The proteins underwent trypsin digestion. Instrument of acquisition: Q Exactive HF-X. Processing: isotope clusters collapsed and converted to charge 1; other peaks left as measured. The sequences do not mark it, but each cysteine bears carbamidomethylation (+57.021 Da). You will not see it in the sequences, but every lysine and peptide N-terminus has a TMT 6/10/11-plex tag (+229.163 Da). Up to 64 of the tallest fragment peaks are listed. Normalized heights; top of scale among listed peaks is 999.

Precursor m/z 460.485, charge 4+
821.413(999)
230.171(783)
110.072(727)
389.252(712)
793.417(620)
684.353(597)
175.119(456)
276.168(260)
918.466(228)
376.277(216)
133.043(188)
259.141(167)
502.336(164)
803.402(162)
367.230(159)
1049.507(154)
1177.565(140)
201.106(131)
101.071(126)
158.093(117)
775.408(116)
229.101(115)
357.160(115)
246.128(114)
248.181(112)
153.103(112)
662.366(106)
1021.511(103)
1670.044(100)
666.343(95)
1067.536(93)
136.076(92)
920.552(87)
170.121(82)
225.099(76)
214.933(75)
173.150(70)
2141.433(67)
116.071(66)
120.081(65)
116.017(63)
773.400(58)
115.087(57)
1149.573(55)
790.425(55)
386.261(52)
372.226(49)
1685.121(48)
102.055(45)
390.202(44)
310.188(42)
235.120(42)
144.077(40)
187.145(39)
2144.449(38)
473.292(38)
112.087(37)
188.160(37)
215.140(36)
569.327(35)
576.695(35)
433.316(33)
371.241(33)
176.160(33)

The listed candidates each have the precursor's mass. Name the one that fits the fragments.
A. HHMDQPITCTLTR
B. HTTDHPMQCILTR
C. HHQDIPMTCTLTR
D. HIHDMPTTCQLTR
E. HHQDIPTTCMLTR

Answer: B

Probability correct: 99%
Explained peaks: immonium Q at 101.071, immonium H at 110.072, immonium R-NH3 at 112.087, immonium C(cam) at 133.043, y_1-NH3+ at 158.093, y_1+ at 175.119, int(LT-CO) at 187.145, int(PM-CO) at 201.106, int(LT) at 215.140, int(PM) at 229.101, intact tag at 230.171, int(HP) at 235.120, y_2-NH3+ at 259.141, y_2+ at 276.168, int(PMQ) at 357.160, b_1+ at 367.230, y_3-H2O+ at 371.241, y_3-NH3+ at 372.226, y_3+ at 389.252, y_4+ at 502.336, b_3+ at 569.327, y_5+ at 662.366, b_4-H2O+ at 666.343, b_4+ at 684.353, y_6-NH3+ at 773.400, y_6+ at 790.425, a_5+ at 793.417, b_5-H2O+ at 803.402, b_5+ at 821.413, b_6+ at 918.466, a_7+ at 1021.511, b_7+ at 1049.507, a_8+ at 1149.573, b_8+ at 1177.565